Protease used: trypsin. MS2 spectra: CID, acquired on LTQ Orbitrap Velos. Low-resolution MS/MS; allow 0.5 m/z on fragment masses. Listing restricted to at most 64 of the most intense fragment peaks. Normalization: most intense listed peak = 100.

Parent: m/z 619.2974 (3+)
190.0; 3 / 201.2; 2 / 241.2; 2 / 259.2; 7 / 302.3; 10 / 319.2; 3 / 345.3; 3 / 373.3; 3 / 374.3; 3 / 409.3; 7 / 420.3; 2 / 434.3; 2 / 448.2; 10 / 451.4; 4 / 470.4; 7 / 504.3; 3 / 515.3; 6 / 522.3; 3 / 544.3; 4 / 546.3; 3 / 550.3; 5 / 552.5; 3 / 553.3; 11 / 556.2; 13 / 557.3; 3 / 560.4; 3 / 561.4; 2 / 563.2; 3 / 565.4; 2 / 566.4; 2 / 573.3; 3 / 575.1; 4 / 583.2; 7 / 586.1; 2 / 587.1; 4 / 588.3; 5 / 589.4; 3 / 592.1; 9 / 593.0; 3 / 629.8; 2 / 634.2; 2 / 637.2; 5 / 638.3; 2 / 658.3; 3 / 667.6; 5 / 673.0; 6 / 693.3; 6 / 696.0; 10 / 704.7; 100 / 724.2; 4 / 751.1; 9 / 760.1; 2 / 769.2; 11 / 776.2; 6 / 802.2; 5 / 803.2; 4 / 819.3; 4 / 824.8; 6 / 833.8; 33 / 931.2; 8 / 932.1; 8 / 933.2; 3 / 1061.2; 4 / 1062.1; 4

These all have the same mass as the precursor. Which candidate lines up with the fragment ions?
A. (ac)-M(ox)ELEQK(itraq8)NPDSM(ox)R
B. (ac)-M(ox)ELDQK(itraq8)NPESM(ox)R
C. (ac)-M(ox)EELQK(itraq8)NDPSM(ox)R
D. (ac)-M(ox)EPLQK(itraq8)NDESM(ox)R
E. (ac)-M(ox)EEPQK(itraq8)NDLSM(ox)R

Result: E, (ac)-M(ox)EEPQK(itraq8)NDLSM(ox)R.

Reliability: 99%
Annotated peaks:
m/z 704.7: y9++
m/z 833.8: y11++
m/z 556.2: y11+++
m/z 553.3: b6++
m/z 769.2: y10++
m/z 448.2: b3+
m/z 696.0: y9-H2O++
m/z 592.1: y7++
m/z 751.1: y6+
m/z 637.2: y5+
m/z 522.3: y4+
m/z 190.0: b1+
m/z 638.3: y5+ 13C